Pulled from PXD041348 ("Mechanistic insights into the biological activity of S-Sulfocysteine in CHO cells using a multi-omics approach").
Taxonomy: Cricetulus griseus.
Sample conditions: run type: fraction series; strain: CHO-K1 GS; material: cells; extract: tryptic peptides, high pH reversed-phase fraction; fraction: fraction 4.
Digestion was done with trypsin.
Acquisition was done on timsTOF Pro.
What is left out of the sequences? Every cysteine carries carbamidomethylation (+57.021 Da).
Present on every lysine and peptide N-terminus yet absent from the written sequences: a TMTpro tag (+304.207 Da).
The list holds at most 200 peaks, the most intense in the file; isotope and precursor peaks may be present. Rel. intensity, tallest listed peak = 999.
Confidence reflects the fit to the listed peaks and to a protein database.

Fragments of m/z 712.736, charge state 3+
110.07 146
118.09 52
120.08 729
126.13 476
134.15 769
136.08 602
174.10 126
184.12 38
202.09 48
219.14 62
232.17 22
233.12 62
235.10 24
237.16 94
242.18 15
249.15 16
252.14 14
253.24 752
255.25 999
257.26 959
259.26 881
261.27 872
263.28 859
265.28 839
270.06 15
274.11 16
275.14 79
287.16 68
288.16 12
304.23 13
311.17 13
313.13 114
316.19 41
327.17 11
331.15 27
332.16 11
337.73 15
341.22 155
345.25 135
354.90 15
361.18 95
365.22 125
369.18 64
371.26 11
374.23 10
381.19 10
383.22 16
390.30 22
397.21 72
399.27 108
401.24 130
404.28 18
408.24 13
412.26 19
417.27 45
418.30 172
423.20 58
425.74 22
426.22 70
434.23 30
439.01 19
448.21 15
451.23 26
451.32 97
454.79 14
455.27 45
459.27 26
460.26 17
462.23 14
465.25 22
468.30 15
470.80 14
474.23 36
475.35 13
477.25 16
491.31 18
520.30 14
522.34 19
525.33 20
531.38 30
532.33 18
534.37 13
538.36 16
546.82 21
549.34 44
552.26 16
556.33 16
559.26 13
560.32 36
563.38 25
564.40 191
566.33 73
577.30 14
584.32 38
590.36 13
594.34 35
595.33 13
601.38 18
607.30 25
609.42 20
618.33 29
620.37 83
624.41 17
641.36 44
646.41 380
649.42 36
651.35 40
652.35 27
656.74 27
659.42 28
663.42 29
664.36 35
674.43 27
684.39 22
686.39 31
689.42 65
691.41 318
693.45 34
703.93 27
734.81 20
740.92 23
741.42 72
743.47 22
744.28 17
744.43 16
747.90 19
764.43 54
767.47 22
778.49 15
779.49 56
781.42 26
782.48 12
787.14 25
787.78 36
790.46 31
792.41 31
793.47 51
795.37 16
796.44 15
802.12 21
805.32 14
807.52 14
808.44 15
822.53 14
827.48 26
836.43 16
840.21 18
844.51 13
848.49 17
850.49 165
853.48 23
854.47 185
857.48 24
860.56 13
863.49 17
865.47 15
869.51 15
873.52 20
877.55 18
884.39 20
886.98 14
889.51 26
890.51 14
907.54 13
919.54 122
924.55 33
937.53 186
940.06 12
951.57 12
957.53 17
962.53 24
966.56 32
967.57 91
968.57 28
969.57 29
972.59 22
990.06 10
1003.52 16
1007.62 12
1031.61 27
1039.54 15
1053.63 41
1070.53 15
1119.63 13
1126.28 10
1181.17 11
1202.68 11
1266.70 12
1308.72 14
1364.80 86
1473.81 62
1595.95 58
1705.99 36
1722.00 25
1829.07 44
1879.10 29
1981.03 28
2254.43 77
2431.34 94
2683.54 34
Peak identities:
  118.09 y1
  316.19 y3
  418.30 b1
  531.38 b2
  646.41 b3
  793.47 b4
  850.49 b5
  937.53 b6
  1364.80 b10
  919.54 b6-H2O
  1119.63 b8-H2O
  390.30 a1
  120.08 immonium F
  126.13 reporter ion
  134.15 reporter ion
Ranking:
1. LLDFGSLSNLQVTQPTV - 55%
Neutral mass: 2135.186 Da